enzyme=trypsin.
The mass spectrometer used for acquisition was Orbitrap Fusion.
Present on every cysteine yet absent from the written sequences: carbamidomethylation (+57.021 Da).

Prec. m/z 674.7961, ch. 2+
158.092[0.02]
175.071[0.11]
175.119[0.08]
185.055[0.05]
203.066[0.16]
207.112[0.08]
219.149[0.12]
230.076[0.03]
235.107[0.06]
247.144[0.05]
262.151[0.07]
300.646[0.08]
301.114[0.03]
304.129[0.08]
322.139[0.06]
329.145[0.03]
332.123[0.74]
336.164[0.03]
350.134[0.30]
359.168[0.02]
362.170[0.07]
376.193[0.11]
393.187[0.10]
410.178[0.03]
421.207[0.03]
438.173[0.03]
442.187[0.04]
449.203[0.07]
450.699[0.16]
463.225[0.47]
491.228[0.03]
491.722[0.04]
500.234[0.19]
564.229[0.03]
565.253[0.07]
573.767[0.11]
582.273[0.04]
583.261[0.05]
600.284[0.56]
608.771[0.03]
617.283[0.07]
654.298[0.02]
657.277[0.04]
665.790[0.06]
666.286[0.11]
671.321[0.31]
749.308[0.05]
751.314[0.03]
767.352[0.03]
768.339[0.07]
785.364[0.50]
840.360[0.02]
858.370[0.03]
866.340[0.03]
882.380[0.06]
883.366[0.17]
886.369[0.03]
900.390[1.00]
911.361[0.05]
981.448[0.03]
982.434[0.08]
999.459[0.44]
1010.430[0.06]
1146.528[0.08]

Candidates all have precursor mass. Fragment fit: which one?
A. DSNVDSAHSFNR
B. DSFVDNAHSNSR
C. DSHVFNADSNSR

Pick B, DSFVDNAHSNSR. Matched ions (b and y): 5 for A, 22 for B and 9 for C.

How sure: 99%
Identified fragments:
158.092,y1-NH3
175.071,a2
175.119,y1
185.055,b2-H2O
203.066,b2
207.112,int SF-CO
219.149,int FV-CO
230.076,int DN
235.107,int SF
247.144,int FV
262.151,y2
301.114,int DNA
322.139,a3
329.145,int VDN
332.123,b3-H2O
336.164,y6++
350.134,b3
359.168,y3-NH3
362.170,int FVD
376.193,y3
393.187,y7++
410.178,int NAHS
421.207,a4
438.173,int DNAH
442.187,y8-NH3++
449.203,b4
450.699,y8++
463.225,y4
491.228,y9-H2O++
491.722,y9-NH3++
500.234,y9++
564.229,b5
565.253,y10-NH3++
573.767,y10++
582.273,y5-H2O
583.261,y5-NH3
600.284,y5
608.771,y11-NH3++
617.283,y11++
654.298,y6-NH3
665.790,p-H2O++
666.286,p-NH3++
671.321,y6
749.308,b7
767.352,y7-H2O
768.339,y7-NH3
785.364,y7
858.370,a8
882.380,y8-H2O
883.366,y8-NH3
886.369,b8
900.390,y8
981.448,y9-H2O
982.434,y9-NH3
999.459,y9
1146.528,y10